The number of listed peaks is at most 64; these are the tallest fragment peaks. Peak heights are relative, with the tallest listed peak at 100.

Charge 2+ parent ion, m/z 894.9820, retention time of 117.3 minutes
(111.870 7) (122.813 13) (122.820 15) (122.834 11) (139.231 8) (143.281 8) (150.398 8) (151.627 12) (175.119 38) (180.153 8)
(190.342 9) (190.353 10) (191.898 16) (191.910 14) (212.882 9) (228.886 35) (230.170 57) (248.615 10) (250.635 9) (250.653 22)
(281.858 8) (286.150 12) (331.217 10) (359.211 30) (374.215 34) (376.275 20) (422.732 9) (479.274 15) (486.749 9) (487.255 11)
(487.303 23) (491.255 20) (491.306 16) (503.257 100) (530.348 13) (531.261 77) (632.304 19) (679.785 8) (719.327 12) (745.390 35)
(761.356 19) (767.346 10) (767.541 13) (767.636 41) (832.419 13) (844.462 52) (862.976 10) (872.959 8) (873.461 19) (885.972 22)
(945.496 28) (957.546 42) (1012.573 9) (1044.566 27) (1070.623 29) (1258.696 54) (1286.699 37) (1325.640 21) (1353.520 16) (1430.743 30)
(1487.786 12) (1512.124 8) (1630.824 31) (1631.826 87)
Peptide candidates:
#1 (+229.16)-EGDTLVLLTDEAQR [0.99]
Mods: a TMT 6/10/11-plex tag on the N-terminus
Calculated monoisotopic mass: 1787.9468 Da
Mass error: +1.5 ppm
Share of listed intensity explained: 53%
Bonds covered: 10 of 13
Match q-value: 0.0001
Precursor neutral mass: 1787.949 Da
Order taken from the database: G2-D3, T9-D10, A12-Q13
Interpreted peaks:
175.119: y1+
230.170: tag ion
286.150: y2-NH3+
331.217: a1+
359.211: b1+
374.215: y3+
503.257: y4+
531.261: b3+
632.304: b4+
719.327: y6+
745.390: b5+
832.419: y7+
844.462: b6+
885.972: precursor-H2O++
945.496: y8+
957.546: b7+
1044.566: y9+
1070.623: b8+
1258.696: y11+
1286.699: b10+
1430.743: y13+

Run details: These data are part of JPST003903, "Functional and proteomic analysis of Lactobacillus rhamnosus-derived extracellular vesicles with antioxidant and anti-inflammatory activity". Taxonomy: Lacticaseibacillus rhamnosus. The sample: strain: BS-Pro-8 (KCTC 15876BP); material: bacterial vesicles (extracellular vesicles and cell-derived vesicles, pooled); method: TMT 6-plex, nano-LC C18, Orbitrap Exploris 480; tmt channels: extracellular vesicles and cell-derived vesicles. Cleavage enzyme: trypsin. These are HCD spectra.